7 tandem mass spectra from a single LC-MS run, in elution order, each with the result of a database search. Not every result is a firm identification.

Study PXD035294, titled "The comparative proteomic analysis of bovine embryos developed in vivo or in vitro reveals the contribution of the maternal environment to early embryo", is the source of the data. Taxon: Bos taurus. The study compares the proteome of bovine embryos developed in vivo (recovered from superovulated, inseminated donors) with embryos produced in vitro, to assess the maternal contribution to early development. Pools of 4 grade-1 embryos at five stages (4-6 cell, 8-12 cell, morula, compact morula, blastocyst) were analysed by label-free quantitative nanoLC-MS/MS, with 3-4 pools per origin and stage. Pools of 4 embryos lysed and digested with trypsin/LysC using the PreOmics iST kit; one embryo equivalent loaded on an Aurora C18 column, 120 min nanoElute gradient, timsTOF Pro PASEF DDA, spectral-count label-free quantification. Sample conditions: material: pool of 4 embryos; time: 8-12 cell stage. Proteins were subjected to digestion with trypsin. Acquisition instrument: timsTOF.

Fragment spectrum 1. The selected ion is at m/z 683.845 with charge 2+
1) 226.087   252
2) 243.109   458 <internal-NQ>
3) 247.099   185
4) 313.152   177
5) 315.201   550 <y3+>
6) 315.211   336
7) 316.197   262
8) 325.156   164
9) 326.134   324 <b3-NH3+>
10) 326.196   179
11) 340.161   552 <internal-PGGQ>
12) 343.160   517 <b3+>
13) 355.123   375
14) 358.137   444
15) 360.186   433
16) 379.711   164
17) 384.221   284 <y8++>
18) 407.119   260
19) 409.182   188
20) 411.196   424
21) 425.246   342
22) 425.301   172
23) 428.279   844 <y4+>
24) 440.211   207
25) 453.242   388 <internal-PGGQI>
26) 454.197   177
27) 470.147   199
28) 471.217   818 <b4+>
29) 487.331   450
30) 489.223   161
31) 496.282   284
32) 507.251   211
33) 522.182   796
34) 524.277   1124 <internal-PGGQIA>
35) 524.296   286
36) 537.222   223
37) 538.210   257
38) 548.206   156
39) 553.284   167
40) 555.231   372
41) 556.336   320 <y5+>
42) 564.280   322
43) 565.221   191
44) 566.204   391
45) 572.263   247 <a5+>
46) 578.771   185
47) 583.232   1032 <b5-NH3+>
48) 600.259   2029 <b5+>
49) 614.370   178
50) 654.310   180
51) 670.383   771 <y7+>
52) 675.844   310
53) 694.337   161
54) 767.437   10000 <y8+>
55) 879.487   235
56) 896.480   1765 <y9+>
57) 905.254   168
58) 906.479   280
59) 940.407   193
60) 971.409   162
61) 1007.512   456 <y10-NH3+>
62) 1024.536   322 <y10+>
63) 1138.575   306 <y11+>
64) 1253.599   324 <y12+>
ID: LDNQEPGGQIAPK
Confidence: 0.99
Lower-ranked matches: none in contention
Modifications: none
Formula: C58H95N17O21
Matched intensity: 68%
Bonds covered: 9 of 12
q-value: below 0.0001
Protein match: Alpha-2-antiplasmin (SERPINF2, P28800)
Protein positions: 53-65
Precursor neutral mass: 1365.675 Da

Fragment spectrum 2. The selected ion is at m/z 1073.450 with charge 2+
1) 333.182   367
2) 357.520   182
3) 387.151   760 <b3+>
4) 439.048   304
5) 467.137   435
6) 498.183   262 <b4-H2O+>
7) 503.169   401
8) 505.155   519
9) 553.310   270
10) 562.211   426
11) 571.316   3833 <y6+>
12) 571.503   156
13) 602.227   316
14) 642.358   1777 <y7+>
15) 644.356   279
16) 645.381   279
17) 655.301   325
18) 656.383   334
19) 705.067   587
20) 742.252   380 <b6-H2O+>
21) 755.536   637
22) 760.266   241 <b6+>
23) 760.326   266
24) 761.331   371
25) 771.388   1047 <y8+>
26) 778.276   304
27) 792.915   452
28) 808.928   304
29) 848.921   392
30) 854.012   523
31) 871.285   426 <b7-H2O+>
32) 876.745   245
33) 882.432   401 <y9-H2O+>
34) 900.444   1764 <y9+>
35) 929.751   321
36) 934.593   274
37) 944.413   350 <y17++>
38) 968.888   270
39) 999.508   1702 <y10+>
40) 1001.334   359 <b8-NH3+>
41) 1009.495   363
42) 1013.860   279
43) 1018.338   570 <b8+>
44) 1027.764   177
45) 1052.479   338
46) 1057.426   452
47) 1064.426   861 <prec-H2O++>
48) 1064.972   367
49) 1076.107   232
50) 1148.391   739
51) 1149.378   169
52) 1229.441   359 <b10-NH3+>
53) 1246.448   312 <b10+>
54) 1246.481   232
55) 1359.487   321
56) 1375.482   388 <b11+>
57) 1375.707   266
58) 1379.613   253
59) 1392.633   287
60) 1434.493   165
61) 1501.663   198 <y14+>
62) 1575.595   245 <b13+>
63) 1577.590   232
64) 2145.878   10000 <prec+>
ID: EEQEEDEEEVEEAPGQAAK
Confidence: 0.99
Lower-ranked matches: none in contention
Modifications: none
Formula: C86H132N22O42
Matched intensity: 65%
Bonds covered: 10 of 18
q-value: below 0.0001
Protein match: Protein 4.1 (EPB41L2, A0A3Q1LWK1)
Protein positions: 810-828
Precursor neutral mass: 2144.885 Da

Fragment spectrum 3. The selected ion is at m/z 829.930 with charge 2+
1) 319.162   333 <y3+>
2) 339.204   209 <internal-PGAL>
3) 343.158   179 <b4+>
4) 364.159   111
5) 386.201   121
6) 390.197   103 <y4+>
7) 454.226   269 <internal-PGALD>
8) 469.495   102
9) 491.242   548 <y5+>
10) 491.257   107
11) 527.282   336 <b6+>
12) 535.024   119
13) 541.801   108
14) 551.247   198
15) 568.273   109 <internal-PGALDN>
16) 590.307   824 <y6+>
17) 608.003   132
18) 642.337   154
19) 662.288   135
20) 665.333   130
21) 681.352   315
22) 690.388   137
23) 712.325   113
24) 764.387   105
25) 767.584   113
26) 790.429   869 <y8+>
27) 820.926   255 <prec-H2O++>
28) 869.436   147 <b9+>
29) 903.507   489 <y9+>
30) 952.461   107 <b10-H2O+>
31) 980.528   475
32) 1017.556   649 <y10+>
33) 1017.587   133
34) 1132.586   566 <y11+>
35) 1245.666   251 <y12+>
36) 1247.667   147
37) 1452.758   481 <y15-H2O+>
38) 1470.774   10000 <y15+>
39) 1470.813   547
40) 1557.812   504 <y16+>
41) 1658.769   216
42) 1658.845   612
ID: TSPGALDNITVVTADGK
Confidence: 0.99
Lower-ranked matches: none in contention
Modifications: none
Formula: C70H119N19O27
Matched intensity: 80%
Bonds covered: 12 of 16
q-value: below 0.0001
Protein match: Ribosome-recycling factor, mitochondrial (MRRF, Q0VCQ4)
Protein positions: 111-127
Precursor neutral mass: 1657.845 Da

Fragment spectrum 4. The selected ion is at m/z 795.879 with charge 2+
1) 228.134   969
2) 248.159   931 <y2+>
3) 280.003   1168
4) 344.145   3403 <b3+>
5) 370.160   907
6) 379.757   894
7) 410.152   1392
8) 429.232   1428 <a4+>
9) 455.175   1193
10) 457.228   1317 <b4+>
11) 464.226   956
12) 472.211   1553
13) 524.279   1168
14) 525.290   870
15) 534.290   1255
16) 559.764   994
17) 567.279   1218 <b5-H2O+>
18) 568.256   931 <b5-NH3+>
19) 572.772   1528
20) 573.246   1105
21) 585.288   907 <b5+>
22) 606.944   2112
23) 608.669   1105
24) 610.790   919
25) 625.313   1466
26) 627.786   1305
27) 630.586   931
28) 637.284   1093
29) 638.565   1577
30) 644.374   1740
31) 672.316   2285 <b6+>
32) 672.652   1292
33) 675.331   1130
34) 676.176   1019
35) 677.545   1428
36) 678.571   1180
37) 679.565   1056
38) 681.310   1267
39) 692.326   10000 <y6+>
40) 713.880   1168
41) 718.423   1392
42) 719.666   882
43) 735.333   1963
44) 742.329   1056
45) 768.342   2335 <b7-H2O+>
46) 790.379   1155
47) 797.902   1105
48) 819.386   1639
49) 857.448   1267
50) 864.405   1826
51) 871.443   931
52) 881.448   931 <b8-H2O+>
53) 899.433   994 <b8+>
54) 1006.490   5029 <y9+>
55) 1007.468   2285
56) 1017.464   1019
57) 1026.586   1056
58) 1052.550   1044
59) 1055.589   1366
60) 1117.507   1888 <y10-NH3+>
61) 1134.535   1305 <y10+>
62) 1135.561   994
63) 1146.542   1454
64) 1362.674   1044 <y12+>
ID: DLDLQSNLPMSETK
Confidence: 0.90
Lower-ranked matches: none in contention
Modifications: none
Formula: C66H111N17O26S
Matched intensity: 37%
Bonds covered: 7 of 13
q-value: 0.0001
Protein match: Crystallin beta-gamma domain containing 1 (CRYBG1, A0A3Q1MCW7)
Protein positions: 1331-1344
Precursor neutral mass: 1589.743 Da

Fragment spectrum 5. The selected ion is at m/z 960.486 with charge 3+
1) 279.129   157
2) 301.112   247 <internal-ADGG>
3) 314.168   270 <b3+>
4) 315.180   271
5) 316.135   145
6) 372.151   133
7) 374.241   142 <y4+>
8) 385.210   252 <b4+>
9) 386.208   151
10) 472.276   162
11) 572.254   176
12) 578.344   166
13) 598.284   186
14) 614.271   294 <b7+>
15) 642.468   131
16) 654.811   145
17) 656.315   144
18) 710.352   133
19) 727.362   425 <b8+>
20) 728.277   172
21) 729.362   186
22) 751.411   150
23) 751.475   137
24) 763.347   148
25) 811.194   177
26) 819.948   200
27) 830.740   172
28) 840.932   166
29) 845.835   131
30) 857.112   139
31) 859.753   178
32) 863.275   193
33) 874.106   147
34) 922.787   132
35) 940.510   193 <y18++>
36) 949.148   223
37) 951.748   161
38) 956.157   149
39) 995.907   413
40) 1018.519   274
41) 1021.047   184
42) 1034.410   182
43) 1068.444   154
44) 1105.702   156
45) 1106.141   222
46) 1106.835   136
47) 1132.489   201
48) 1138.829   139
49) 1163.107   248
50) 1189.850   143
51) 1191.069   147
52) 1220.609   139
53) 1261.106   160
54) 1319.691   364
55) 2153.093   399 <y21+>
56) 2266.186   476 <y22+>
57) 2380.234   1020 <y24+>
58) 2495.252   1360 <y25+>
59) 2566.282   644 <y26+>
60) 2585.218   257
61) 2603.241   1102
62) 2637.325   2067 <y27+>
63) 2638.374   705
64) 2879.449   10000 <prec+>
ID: LEAADGGLDSAELATELGVEHQTVVGAVK
Confidence: 0.90
Lower-ranked matches: none in contention
Modifications: none
Formula: C123H203N33O46
Matched intensity: 63%
Bonds covered: 8 of 28
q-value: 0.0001
Protein match: Phenylalanine--tRNA ligase alpha subunit (FARSA, A7MBD4)
Protein positions: 14-42
Precursor neutral mass: 2878.436 Da

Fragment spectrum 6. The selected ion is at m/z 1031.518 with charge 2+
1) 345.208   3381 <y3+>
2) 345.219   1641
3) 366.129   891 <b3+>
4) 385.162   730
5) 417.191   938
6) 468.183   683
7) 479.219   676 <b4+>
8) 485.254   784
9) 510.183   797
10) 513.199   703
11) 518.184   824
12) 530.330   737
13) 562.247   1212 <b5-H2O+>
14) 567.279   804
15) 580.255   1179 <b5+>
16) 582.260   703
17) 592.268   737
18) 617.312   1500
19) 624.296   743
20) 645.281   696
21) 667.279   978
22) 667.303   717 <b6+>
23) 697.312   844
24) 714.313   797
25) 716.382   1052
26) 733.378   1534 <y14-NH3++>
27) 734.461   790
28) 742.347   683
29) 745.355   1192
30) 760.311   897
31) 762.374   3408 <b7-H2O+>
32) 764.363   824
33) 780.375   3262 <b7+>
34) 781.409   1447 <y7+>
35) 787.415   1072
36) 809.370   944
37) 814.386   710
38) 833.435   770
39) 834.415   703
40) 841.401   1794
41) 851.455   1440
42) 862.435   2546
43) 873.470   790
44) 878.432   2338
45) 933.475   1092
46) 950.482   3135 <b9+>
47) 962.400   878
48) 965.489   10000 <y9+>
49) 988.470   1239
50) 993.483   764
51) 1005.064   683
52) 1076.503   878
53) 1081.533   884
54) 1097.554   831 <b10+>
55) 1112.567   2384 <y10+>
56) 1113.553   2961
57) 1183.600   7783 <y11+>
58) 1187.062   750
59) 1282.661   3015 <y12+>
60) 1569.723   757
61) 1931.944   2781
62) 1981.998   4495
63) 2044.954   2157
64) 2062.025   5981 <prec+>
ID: YSDLTSLVAFPSSSVYPTK
Confidence: 0.99
Lower-ranked matches: none in contention
Modifications: none
Formula: C95H144N20O31
Matched intensity: 48%
Bonds covered: 10 of 18
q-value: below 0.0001
Protein match: DNA replication licensing factor MCM3 (MCM3, A4FUD9)
Protein positions: 159-177
Precursor neutral mass: 2061.021 Da

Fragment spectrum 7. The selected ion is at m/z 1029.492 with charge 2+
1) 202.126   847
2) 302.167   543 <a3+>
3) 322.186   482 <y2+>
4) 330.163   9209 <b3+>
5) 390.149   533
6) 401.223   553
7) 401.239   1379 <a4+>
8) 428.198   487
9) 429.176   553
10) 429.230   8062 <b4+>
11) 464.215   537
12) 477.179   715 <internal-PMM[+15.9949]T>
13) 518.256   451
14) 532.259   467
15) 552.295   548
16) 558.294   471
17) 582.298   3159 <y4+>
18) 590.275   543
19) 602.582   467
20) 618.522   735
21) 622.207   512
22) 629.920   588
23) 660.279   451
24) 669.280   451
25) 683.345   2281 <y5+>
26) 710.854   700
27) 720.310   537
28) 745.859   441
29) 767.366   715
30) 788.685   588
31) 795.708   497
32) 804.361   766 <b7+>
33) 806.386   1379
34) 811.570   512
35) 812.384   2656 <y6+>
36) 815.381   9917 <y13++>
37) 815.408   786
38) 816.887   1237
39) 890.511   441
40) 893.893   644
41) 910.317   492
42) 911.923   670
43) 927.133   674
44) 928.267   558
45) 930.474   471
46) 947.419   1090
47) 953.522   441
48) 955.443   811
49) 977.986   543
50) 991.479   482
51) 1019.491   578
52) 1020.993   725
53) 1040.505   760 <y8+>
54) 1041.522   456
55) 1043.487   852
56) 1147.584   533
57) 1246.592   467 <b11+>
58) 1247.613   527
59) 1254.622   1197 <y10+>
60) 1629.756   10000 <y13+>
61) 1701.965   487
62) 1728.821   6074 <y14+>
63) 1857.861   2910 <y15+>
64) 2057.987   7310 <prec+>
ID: TVEVPMM[+15.9949]TLDLETPYFR
Confidence: 0.75
Lower-ranked matches: TVEVPM[+15.9949]MTLDLETPYFR (0.25)
Precursor neutral mass: 2056.969 Da